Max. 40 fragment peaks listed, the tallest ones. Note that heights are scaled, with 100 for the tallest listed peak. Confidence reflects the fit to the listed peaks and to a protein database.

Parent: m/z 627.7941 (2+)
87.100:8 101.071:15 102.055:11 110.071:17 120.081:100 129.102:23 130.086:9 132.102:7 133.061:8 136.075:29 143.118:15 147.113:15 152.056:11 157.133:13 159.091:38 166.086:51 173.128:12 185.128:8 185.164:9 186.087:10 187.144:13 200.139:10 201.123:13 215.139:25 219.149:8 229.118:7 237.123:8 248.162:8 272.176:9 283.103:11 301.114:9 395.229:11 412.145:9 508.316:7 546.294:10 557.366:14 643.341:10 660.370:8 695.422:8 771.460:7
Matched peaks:
| m/z | ion |
|---|---|
| 166.086 | y1 +F |
| 237.123 | y2 +A |
| 546.294 | b5 |
| 643.341 | b6 +P |
| 120.081 | immonium F |
Likeliest peptide: TPSLFPC[Carbamidomethyl]ASGAF
Confidence: medium, 70%
Not ruled out: something unlisted [very low, 30%]
Measured neutral mass: 1253.574 Da

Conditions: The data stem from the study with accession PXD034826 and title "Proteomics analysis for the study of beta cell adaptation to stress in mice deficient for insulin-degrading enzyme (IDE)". Species of origin: Mus musculus. Recorded for this sample: strain: NOD; material: pancreatic islets. Digest: trypsin. MS/MS acquired on timsTOF. Multiply charged fragments may be listed at their singly charged m/z, since the data were charge-deconvoluted.